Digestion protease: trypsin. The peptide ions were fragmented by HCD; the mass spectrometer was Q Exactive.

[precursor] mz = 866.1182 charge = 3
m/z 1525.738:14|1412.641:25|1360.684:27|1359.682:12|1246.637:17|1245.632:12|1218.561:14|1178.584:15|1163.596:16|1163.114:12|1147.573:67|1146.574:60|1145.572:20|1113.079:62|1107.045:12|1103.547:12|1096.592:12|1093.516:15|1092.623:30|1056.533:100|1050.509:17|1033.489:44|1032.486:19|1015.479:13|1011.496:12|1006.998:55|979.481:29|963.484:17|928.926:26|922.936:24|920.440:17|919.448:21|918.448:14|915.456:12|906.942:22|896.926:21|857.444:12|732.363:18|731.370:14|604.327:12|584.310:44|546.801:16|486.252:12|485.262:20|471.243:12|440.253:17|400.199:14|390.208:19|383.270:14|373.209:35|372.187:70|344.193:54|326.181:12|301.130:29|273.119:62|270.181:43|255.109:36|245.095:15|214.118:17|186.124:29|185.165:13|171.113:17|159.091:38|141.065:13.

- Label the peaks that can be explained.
  141.07 b2-18 | 255.11 b3-18 | 273.12 b3 | 344.19 a4 | 372.19 b4 | 373.21 y3 | 486.25 y8-17^2 | 584.31 y5 | 731.37 y6 | 906.94 y15^2 | 963.48 y16^2 | 1056.53 y18^2 | 1103.55 y9 | 1113.08 y19^2 | 1218.56 y10 | 1412.64 y11 | 1525.74 y12

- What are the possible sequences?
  {"GTNVIVSLSSILH(cam)DDKEFPNPEK": 0.90}

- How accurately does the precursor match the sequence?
  By calculation the m/z is 866.1133, which means an error of +5.7 ppm.

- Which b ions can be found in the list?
  b3 and b4.

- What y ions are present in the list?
  y3, y5, y6, y9, y10, y11, y12, y15, y16, y18 and y19.

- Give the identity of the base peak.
  m/z 1056.533 is y18^2: the last 18 residues (VSLSSILHDDKEFPNPEK), charge 2+.